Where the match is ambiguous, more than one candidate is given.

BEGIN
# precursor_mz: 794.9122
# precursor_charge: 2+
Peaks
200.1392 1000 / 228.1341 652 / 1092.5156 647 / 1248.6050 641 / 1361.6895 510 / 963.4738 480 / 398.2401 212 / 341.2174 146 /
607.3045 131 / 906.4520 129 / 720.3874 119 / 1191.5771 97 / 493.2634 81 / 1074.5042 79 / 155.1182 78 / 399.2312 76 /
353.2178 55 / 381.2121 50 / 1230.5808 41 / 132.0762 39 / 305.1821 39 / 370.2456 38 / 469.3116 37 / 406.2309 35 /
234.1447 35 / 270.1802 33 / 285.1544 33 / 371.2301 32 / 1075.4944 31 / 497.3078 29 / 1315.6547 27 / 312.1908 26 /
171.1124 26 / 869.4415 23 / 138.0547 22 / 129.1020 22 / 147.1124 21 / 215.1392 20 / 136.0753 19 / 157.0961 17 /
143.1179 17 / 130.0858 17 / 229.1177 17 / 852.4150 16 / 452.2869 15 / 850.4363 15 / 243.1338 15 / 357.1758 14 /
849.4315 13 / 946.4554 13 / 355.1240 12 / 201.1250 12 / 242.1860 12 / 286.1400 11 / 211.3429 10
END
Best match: [Carbamidomethyl]-GILGVEGGELNSTASK 55%
Fragment ions: 129.1020 [y1-H2O], 130.0858 [y1-NH3], 143.1179 [internal LG-CO], 147.1124 [y1], 157.0961 [internal GV], 171.1124 [internal LG], 200.1392 [a2], 201.1250 [internal VE-CO], 215.1392 [internal EL-CO], 228.1341 [b2], 229.1177 [internal VE], 234.1447 [y2], 243.1338 [internal EL], 270.1802 [internal LGV], 286.1400 [internal GVE], 305.1821 [y3], 341.2174 [b3], 357.1758 [internal ELN], 370.2456 [a4], 398.2401 [b4], 406.2309 [y4], 469.3116 [a5], 493.2634 [y5], 497.3078 [b5], 607.3045 [y6], 720.3874 [y7], 849.4315 [y8], 869.4415 [b9], 906.4520 [y9], 946.4554 [y10-NH3], 963.4738 [y10], 1074.5042 [y11-H2O], 1075.4944 [y11-NH3], 1092.5156 [y11], 1191.5771 [y12], 1248.6050 [y13], 1361.6895 [y14]

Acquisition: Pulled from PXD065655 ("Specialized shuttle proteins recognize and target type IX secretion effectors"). Sample species: Flavobacterium johnsoniae. Recorded for this sample: strain: CJ1827 (streptomycin-resistant derivative of ATCC 17061); material: cell lysate; medium: Casitone Yeast Extract (CYE); extract: anti-GFP co-immunoprecipitation after DSSO cross-linking. Proteolytic enzyme: trypsin. The mass spectrometer was Q Exactive Plus. Where isotope peaks gave a fragment's charge, it was converted to its singly charged m/z.